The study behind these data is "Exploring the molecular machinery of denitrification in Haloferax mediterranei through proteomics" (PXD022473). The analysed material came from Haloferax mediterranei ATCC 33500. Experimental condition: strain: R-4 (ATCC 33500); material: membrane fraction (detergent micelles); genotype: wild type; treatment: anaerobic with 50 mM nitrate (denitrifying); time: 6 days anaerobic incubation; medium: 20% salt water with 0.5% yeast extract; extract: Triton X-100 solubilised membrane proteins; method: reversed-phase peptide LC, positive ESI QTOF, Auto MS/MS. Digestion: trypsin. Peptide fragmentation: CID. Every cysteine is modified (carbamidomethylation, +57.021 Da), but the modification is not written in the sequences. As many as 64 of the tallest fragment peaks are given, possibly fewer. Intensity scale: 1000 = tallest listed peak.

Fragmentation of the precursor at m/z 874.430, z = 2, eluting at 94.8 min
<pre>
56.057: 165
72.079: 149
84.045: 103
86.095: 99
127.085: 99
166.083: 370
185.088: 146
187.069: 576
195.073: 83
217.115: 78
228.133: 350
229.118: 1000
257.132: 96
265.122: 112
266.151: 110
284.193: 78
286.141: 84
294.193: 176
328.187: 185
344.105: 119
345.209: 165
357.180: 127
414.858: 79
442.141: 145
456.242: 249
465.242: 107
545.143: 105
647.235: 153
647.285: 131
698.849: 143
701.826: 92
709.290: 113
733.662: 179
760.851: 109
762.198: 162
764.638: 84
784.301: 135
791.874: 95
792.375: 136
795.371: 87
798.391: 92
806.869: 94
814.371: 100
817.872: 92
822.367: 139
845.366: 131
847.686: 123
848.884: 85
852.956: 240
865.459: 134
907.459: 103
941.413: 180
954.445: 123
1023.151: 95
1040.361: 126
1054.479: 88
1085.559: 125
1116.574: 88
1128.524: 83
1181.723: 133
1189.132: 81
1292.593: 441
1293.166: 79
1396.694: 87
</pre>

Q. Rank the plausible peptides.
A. VEVQPEMIGHYLGEF, probability 0.90

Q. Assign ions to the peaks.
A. 166.083 (y1 +F); 465.242 (y4 +LGE); 822.367 (y7 +GHY); 1292.593 (y11); 229.118 (b2 +VE); 328.187 (b3 +V); 456.242 (b4 +Q); 1396.694 (b12); 698.849 (b12^2+); 791.874 (b14^2+ +GE); 701.826 (y12-H2O^2+); 795.371 (b7-H2O); 72.079 (immonium V); 84.045 (immonium E-H2O); 86.095 (immonium L/I); 792.375 (b14^2+ isotope)

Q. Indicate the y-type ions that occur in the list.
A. y1, y4, y7 and y11.

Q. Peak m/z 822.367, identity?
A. The peak at m/z 822.367 is the ion y7, which here means the last 7 residues (GHYLGEF), charge 1+.